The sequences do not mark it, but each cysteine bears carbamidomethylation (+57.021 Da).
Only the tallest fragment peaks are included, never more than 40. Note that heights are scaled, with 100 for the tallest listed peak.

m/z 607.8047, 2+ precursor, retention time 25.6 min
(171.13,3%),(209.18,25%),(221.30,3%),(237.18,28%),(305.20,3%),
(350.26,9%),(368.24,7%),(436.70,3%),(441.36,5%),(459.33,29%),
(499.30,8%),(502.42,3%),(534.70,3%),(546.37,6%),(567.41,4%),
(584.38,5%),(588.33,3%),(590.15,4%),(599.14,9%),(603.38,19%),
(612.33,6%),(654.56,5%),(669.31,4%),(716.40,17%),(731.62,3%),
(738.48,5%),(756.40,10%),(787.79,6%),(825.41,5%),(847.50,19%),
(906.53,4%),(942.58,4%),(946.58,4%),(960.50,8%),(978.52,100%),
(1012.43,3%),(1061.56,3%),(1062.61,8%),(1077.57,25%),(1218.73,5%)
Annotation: 978.52 y10 | 459.33 y5 | 237.18 b2 | 1077.57 y11 | 209.18 a2 | 603.38 y7 | 847.50 y9 | 716.40 y8 | 756.40 b7 | 599.14 p-H2O++ | 350.26 b3-H2O | 499.30 b4 | 960.50 y10-H2O | 368.24 b3 | 612.33 b5 | 546.37 y6 | 825.41 a8 | 738.48 b7-H2O | 441.36 y5-H2O | 584.38 a5 | 669.31 b6 | 305.20 y3
Sequences that fit:
1. HVMMIGSPGTGK	99%
Modifications: none
Intensity explained: 83%
Bond coverage: 8 of 11
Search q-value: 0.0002
Observed mass: 1213.595 Da
Order not fixed by the main ion series: P8-G9, T10-K12

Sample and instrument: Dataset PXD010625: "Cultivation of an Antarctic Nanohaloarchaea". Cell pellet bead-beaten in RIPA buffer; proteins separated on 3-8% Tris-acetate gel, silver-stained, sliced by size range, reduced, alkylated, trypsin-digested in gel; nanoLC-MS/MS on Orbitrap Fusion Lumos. Sample details: run type: fraction series; organism: Candidatus Nanohaloarchaeum antarcticus with Halorubrum lacusprofundi (enrichment co-culture); material: cells (whole cell protein extract); extract: SDS-PAGE gel slice, in-gel trypsin digest; fraction: gel slice 95-175 kDa. The peptides come from proteins digested with trypsin. The experiment used Orbitrap Fusion Lumos as its mass spectrometer. Fragment tolerance: 0.5 m/z.